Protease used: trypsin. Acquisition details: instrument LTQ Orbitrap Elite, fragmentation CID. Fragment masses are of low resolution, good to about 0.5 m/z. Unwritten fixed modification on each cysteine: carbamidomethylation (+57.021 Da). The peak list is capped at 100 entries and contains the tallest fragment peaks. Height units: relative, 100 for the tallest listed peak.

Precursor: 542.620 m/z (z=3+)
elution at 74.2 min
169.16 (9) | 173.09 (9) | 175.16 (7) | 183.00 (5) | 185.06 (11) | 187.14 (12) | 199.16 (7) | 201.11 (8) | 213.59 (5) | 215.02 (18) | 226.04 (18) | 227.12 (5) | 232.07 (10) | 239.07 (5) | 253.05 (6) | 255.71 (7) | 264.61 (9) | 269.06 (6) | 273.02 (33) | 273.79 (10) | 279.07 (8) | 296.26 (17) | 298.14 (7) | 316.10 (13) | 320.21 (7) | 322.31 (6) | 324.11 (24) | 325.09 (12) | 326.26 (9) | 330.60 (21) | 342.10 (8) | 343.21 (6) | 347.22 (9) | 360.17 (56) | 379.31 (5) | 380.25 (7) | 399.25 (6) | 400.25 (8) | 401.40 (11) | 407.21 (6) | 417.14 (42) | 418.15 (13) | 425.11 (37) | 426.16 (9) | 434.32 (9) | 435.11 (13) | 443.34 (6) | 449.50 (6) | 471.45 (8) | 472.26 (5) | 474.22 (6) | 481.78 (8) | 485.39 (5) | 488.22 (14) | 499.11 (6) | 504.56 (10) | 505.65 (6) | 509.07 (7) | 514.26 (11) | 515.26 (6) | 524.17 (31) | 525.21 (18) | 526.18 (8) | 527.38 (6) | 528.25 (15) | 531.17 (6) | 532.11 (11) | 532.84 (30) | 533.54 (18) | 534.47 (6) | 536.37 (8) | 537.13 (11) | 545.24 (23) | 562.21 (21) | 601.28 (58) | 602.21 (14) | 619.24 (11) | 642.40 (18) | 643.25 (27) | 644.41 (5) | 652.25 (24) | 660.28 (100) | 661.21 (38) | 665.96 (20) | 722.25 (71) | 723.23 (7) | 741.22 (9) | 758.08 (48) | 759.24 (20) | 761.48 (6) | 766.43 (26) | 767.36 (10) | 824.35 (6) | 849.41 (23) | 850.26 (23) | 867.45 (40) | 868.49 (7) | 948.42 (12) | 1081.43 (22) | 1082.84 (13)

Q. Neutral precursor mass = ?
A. 1624.838 Da = 3 × (m/z − 1.00728).

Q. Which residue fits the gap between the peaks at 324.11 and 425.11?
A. Observed difference: 101.00. Matching residue: threonine (T). Residue mass: 101.05.

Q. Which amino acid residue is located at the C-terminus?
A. Lysine (K)

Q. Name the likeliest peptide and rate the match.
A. [Gln->pyro-Glu]-QVLTHGFTVDGQGRK
ID confidence: 99%

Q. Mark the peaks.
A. y6+ at 660.28, y11++ at 601.28, y3+ at 360.17, y14++ at 758.08, b8+ at 867.45, y6+ M+1 at 661.21, b4+ at 425.11, y5++ at 273.02, b7+ at 766.43, b3+ at 324.11, y12++ at 652.25, y5+ at 545.24, b10+ at 1081.43, b5+ at 562.21, y6++ or y9-H2O+++ at 330.60, y5-NH3+ at 528.25, y4+ at 488.22, y12+++ at 435.11, b9-H2O+ at 948.42, b6+ at 619.24, y11+++ at 401.40, b7+ M+1 at 767.36, b4+ M+1 at 426.16, b8++ at 434.32, b8+ M+1 at 868.49, y7++ at 380.25, b4-H2O+ at 407.21, a2+ at 183.00

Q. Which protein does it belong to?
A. Isoleucine--tRNA ligase (ileS, Q8XA49), residues 588 to 602.

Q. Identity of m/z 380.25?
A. m/z 380.25 is labelled y7++, which refers to the last 7 residues (VDGQGRK), charge 2+.